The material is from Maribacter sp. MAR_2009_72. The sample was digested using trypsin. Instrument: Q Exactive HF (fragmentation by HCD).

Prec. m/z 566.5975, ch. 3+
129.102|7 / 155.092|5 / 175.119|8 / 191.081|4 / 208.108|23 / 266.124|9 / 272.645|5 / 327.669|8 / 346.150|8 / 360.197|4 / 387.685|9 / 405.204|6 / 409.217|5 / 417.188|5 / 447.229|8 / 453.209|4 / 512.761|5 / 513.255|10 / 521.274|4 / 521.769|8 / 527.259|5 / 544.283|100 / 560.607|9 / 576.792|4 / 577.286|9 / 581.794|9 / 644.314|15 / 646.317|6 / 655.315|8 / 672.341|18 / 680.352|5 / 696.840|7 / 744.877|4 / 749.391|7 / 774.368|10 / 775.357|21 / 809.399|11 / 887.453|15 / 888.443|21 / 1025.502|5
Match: TGM(+15.99)TEGLENPKDYAR
Confidence: high
PTMs: oxidation on M3
Molecular formula: C70H112N20O27S
Monoisotopic mass: 1696.7726 Da
Precursor mass error: -1.2 ppm
Intensity explained: 33%
Bond coverage: 6 of 14
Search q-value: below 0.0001
Measured neutral mass: 1696.771 Da
Residues the ladder does not order: T1-M3, G6-N9, P10-D12, Y13-A14
Peak identities: 175.119 y1, 409.217 y3, 544.283 y9-H2O^2, 581.794 y10^2, 646.317 y11^2, 696.840 y12^2, 749.391 y6